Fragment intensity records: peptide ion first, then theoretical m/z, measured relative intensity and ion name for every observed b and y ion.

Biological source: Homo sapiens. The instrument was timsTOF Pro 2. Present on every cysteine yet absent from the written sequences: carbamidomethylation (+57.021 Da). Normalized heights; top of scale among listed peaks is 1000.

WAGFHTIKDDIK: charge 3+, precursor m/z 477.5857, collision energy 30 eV
258.124/248 (b2)
260.197/337 (y2)
375.224/370 (y3)
416.742/224 (y7^2)
485.272/57 (y8^2)
490.251/473 (y4)
586.280/124 (b10^2)
587.317/34 (y10^2)
599.273/137 (b5)
618.346/439 (y5)
622.835/1000 (y11^2)
731.430/204 (y6)
813.404/169 (b7)
832.477/510 (y7)
969.536/118 (y8)

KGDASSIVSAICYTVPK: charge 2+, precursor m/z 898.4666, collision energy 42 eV
244.166/854 (y2)
372.188/825 (b4)
459.220/511 (b5)
546.252/876 (b6)
607.345/686 (y5)
659.336/686 (b7)
758.404/978 (b8)
767.376/788 (y6)
1038.529/1000 (y9)
1137.597/993 (y10)
1250.681/460 (y11)
1552.768/482 (b15)

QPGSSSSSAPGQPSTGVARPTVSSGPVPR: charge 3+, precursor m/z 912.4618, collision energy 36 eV
272.172/624 (y2)
576.828/537 (y11^2)
612.346/325 (y6)
699.378/424 (y7)
832.958/1000 (y17^2)
943.412/263 (b11)
974.024/412 (y20^2)
1053.059/800 (y22^2)
1304.160/643 (y28^2)

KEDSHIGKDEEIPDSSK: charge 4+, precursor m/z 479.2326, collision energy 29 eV
234.145/545 (y2)
321.177/659 (y3)
436.204/439 (y4)
533.257/1000 (y5)
597.263/687 (b5)
602.788/939 (y11^2)
634.791/605 (b11^2)
659.330/175 (y12^2)
710.347/415 (b6)
767.368/362 (b7)
775.383/663 (y7)

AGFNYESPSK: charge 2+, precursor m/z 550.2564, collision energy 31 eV
234.145/124 (y2)
390.177/484 (b4)
418.230/898 (y4)
547.272/607 (y5)
553.241/1000 (b5)
710.336/887 (y6)
824.378/618 (y7)
953.400/274 (b9)
971.447/204 (y8)

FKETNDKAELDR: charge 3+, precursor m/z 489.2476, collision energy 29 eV
403.230/711 (y3)
423.719/739 (y7^2)
531.265/1000 (y9^2)
532.273/379 (y4)
595.786/820 (y10^2)
603.310/958 (y5)
620.304/422 (b5)
659.833/763 (y11^2)
846.432/322 (y7)
863.426/512 (b7)
1061.522/299 (y9)

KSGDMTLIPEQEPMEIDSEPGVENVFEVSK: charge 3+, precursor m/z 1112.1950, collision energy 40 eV
462.256/651 (y4)
602.814/1000 (y11^2)
620.271/793 (b6)
708.393/626 (y6)
733.355/429 (b7)
846.439/510 (b8)
943.492/500 (b9)
951.478/561 (y8)
957.945/879 (b17^2)
1003.475/697 (y18^2)
1065.982/596 (b19^2)
1204.621/500 (y11)
1329.635/490 (b12)
1535.722/227 (y14)

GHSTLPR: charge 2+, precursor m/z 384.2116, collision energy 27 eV
195.088/199 (b2)
282.120/231 (b3)
385.256/225 (y3)
486.303/411 (y4)
573.336/1000 (y5)
593.304/147 (b6)

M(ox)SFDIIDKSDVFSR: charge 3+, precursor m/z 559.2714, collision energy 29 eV
235.075/506 (b2)
382.143/203 (b3)
409.219/448 (y3)
477.238/946 (y8^2)
497.170/780 (b4)
508.288/581 (y4)
533.780/577 (y9^2)
590.322/506 (y10^2)
610.254/336 (b5)
623.315/519 (y5)
634.297/46 (b11^2)
647.836/809 (y11^2)
710.347/847 (y6)
721.370/764 (y12^2)
723.338/477 (b6)
764.886/490 (y13^2)
838.365/274 (b7)
838.442/386 (y7)
953.469/1000 (y8)

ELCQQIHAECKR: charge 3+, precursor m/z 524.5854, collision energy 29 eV
400.695/594 (y6^2)
457.237/692 (y7^2)
521.267/754 (y8^2)
585.296/746 (y9^2)
592.287/475 (y4)
663.324/767 (y5)
665.311/836 (y10^2)
721.853/1000 (y11^2)
800.383/459 (y6)
913.467/463 (y7)
1041.526/287 (y8)

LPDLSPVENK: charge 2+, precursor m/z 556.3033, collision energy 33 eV
261.156/154 (y2)
326.171/568 (b3)
390.198/165 (y3)
439.255/289 (b4)
489.267/146 (y4)
526.287/136 (b5)
586.320/923 (y5)
623.340/108 (b6)
673.352/857 (y6)
722.408/97 (b7)
786.436/341 (y7)
851.451/123 (b8)
901.463/1000 (y8)
965.494/90 (b9)
998.515/440 (y9)

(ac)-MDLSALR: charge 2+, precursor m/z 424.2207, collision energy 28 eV
288.203/64 (y2)
289.085/403 (b2)
359.240/644 (y3)
446.272/552 (y4)
559.356/363 (y5)
674.383/1000 (y6)